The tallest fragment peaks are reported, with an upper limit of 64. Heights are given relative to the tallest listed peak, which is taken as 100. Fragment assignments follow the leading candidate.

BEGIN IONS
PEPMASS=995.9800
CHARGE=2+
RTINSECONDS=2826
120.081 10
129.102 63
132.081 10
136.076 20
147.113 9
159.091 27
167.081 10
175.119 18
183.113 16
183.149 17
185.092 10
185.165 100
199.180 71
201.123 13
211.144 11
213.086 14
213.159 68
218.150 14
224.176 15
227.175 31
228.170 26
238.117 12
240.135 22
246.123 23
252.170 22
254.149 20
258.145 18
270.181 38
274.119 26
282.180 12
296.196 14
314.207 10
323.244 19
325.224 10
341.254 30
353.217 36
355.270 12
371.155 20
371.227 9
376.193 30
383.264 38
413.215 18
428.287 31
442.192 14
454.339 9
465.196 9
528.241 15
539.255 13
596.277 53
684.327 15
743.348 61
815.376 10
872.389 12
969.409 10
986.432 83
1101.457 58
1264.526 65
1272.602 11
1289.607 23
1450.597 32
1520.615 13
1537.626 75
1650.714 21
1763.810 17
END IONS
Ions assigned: 175.119 (y1), 376.193 (y3), 539.255 (y4), 596.277 (y5), 743.348 (y6), 872.389 (y7), 986.432 (y8), 1101.457 (y9), 1264.526 (y10), 1450.597 (y11), 1537.626 (y12), 1650.714 (y13), 1763.810 (y14), 228.170 (b2), 341.254 (b3), 454.339 (b4), 969.409 (y8-NH3), 1520.615 (y12-NH3), 211.144 (b2-NH3), 323.244 (b3-H2O), 183.113 (IS-H2O internal), 199.180 (LI-CO internal), 201.123 (IS internal), 227.175 (LI internal), 246.123 (SW-CO internal), 274.119 (SW internal), 296.196 (LIS-H2O internal), 314.207 (LIS internal), 355.270 (KLI internal), 120.081 (immonium F), 136.076 (immonium Y), 159.091 (immonium W)
Best candidate: VKLISWYDNEFGYSNR
Chance of being right: 99%
Modifications: none; Monoisotopic mass: 1989.9585 Da; Error: -6.5 ppm; Share of listed intensity explained: 56%; From protein: Glyceraldehyde-3-phosphate dehydrogenase (GAPDH, P04406); Position in protein: 308-323; Taxon: Homo sapiens; Measured neutral mass: 1989.945 Da

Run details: Organism of origin: Homo sapiens. Fragmentation by HCD.